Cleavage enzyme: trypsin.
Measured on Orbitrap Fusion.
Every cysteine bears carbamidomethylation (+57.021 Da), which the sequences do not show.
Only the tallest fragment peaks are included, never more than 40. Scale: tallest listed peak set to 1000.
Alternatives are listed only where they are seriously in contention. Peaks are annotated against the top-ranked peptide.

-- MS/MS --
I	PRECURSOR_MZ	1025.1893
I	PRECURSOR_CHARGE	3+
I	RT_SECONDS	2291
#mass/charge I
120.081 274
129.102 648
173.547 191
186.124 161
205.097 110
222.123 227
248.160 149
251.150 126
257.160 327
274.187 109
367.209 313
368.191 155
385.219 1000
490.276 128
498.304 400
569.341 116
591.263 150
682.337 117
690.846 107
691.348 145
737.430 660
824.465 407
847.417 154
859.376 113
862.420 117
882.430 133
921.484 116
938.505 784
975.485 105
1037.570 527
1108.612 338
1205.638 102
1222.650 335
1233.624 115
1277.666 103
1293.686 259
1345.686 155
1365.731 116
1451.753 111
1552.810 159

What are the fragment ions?
* 248.160 = y2 +TK
* 498.304 = y4 +HL
* 569.341 = y5 +A
* 737.430 = y7 +PA
* 824.465 = y8 +S
* 938.505 = y9 +N
* 1037.570 = y10 +V
* 1108.612 = y11 +A
* 1222.650 = y12 +N
* 1293.686 = y13 +A
* 1451.753 = y15 +SA
* 1552.810 = y16 +T
* 257.160 = b3 +AGK
* 385.219 = b4 +Q
* 847.417 = b8
* 129.102 = y1-H2O
* 921.484 = y9-NH3
* 1205.638 = y12-NH3
* 120.081 = b3-H2O²⁺
* 367.209 = b4-H2O
* 368.191 = b4-NH3
* 682.337 = b7-H2O
* 882.430 = b17-NH3²⁺
* 186.124 = internal GK
* 251.150 = internal HL
* 490.276 = internal PAAHL
* 591.263 = internal PSMFQ

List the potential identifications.
  AGKQPSMFQNATFLTSAANAVNSPAAHLTK [firm, 99%]

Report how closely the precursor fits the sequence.
The calculated m/z equals 1025.1890; accordingly, the error equals +0.3 ppm.

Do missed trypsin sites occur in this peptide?
The chain stayed uncut after K3, which makes 1.

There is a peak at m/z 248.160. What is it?
m/z 248.160 is due to y2, that is, the last 2 residues (TK), charge 1+.